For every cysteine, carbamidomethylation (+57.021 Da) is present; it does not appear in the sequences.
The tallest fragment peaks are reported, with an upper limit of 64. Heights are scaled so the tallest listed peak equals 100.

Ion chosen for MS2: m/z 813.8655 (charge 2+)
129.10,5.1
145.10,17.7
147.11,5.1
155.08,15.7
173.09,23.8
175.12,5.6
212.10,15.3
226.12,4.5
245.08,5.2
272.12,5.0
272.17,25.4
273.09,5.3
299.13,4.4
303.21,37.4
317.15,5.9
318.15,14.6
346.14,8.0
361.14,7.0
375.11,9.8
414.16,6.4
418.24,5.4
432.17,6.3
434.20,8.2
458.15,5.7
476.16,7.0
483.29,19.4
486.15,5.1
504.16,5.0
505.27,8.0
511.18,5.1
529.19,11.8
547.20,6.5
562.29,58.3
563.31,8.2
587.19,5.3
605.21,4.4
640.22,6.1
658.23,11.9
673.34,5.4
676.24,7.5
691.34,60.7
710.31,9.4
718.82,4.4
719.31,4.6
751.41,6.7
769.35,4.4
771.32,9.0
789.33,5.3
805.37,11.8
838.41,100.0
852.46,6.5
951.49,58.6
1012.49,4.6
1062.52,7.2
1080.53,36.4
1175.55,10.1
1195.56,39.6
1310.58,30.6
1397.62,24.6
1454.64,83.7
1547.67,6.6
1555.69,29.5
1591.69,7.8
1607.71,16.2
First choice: ATGSDDELFEGSDRK
Posterior probability: 0.99
Next best: none
Chemical formula: C66H103N19O29
From protein: Catalase-peroxidase (katG, A0A2J8CR15)
Neutral mass: 1625.716 Da
Identified fragments: 129.10 y1-H2O; 145.10 a2; 147.11 y1; 155.08 b2-H2O; 173.09 b2; 212.10 b3-H2O; 245.08 internal-DE; 299.13 b4-H2O; 303.21 y2; 317.15 b4; 361.14 internal-TGSD; 375.11 internal-GSDD; 414.16 b5-H2O; 418.24 y3; 432.17 b5; 505.27 y4; 529.19 b6-H2O; 547.20 b6; 562.29 y5; 658.23 b7-H2O; 676.24 b7; 691.34 y6; 718.82 y13-H2O++; 719.31 y13-NH3++; 769.35 y14-H2O++; 771.32 b8-H2O; 789.33 b8; 838.41 y7; 951.49 y8; 1062.52 y9-H2O; 1080.53 y9; 1195.56 y10; 1310.58 y11; 1397.62 y12; 1454.64 y13; 1555.69 y14

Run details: The sample originates from Verticillium dahliae JR2. Recorded for this sample: strain: JR2; material: mycelium; medium: simulated xylem medium; time: 2 days; extract: GFP pull-down eluate. Digestion: trypsin. Spectra from Q Exactive HF. The peak lists were processed by MaxQuant, which moves fragments of known charge to their 1+ m/z.